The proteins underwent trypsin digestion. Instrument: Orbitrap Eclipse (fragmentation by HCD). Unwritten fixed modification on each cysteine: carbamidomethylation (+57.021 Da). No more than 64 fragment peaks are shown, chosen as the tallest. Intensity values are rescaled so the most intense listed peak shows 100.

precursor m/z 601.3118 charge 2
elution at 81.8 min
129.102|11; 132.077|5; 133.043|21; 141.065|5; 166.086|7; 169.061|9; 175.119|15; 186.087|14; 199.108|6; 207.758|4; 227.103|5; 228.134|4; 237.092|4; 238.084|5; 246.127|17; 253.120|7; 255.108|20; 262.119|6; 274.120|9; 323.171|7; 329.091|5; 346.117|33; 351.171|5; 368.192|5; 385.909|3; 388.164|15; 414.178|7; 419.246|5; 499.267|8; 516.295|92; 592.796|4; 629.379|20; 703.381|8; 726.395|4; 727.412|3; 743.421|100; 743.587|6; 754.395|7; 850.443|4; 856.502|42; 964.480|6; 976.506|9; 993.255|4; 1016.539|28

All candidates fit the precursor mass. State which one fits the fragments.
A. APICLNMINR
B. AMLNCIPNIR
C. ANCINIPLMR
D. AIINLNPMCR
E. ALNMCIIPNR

C, sequence ANCINIPLMR. Matched b and y fragment ions: 1 for A, 1 for B, 9 for C, 1 for D and 1 for E.

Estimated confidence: 0.99
Fragment ions: y(6) 743.421 | y(4) 516.295 | y(7) 856.502 | b(3) 346.117 | y(8) 1016.539 | imm. C(cam) 133.043 | y(5) 629.379 | internal CI-CO 246.127 | y(1) 175.119 | internal NCI 388.164 | b(2) 186.087 | internal CI 274.120 | b(2)-NH3 169.061 | y(4)-NH3 499.267 | y(3) 419.246 | b(3)-NH3 329.091 | internal IN 228.134 | parent-NH3²⁺ 592.796 | y(6)-NH3 726.395